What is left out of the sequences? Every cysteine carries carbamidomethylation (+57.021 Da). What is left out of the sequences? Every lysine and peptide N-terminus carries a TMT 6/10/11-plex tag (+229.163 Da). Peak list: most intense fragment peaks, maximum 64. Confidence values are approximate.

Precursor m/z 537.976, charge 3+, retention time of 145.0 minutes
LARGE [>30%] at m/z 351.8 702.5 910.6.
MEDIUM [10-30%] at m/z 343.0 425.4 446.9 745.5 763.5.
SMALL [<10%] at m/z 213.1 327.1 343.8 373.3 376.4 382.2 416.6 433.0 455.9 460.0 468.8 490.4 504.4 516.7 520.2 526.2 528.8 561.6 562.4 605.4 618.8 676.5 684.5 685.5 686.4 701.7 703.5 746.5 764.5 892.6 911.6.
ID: IYGISFPDNK 0.99
Mods: only the fixed ones | Formula: C70[13C]8H120N14[15N]2O20 | Calculated mass: 1610.9074 Da | Share of listed intensity explained: 88% | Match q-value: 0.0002 | Source protein: Threonine--tRNA ligase 2, cytoplasmic (TARS3, A2RTX5) | Organism: Homo sapiens | Measured neutral mass: 1610.906 Da | Stretches of unproven order: I1-I4
Fragment matches: 376.4 [y(1)] | 490.4 [y(2)] | 605.4 [y(3)] | 702.5 [y(4)] | 351.8 [y(4)++] | 425.4 [y(5)++] | 468.8 [y(6)++] | 676.5 [b(4)] | 763.5 [b(5)] | 910.6 [b(6)] | 455.9 [b(6)++] | 504.4 [b(7)++] | 618.8 [b(9)++] | 684.5 [y(4)-H2O] | 685.5 [y(4)-NH3] | 745.5 [b(5)-H2O] | 373.3 [b(5)-H2O++] | 892.6 [b(6)-H2O] | 446.9 [b(6)-H2O++] | 686.4 [y(4)-NH3 13C] | 703.5 [y(4) 13C] | 746.5 [b(5)-H2O 13C] | 764.5 [b(5) 13C] | 911.6 [b(6) 13C]

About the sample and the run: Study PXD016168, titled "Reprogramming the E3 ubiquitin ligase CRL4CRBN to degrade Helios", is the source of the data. The sample analysed here came from Homo sapiens. Conditions of this sample: run type: fraction series; strain: Jurkat; material: cells; health: T-cell acute lymphoblastic leukemia cell line; time: 4 hours; tmt channels: vehicle (DMSO) x3, ALV1 1 µM, ALV2 1 µM; fraction: 22. Proteins were cut into peptides with trypsin. Setup: Orbitrap Fusion Lumos, CID. Fragment masses are of low resolution, good to about 0.5 m/z.